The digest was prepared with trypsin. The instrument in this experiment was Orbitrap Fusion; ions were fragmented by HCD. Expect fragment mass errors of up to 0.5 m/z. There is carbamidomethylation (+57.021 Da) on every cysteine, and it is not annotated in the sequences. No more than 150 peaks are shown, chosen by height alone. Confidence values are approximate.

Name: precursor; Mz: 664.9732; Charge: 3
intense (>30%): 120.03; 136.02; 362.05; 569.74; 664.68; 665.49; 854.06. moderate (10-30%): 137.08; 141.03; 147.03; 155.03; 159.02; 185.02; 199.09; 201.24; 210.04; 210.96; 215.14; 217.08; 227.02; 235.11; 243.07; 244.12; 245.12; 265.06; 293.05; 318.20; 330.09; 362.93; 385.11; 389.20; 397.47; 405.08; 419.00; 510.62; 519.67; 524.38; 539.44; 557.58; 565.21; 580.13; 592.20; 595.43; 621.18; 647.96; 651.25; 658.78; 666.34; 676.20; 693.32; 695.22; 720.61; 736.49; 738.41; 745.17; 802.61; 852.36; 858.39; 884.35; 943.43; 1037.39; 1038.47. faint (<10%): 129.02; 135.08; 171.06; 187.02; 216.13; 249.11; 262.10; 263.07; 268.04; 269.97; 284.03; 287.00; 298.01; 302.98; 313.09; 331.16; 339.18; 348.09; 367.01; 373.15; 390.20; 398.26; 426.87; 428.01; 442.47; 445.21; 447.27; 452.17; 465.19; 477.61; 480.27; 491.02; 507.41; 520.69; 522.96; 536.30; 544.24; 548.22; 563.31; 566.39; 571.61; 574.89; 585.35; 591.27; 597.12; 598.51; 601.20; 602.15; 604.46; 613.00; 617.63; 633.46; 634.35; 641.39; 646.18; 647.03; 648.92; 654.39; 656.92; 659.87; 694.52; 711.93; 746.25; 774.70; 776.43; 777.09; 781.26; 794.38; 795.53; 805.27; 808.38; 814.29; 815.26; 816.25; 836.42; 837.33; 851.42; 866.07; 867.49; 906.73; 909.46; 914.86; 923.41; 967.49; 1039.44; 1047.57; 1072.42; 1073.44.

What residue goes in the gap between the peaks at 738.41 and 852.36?
Observed 113.95, residue mass 114.04, matched to asparagine (N).

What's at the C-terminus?
Residue: lysine (K).

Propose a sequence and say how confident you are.
FNQDSAYEWNGQDFK[Label:13C(6)15N(2)]K[Label:13C(6)15N(2)]
Confidence: 98%
Other possibilities: none close

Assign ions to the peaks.
  120.03 imm F
  136.02 imm Y
  155.03 y(1)
  159.02 imm W
  262.10 b(2)
  362.05 a(3)
  519.67 y(8)^2
  592.20 b(5)
  656.92 b(11)^2 or y(10)-H2O^2
  738.41 y(6)
  852.36 y(7)
  923.41 y(15)^2
  1038.47 y(8)
  1039.44 y(8) 13C

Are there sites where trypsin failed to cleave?
Count: 0.

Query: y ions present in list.
y1, y6, y7, y8 and y15.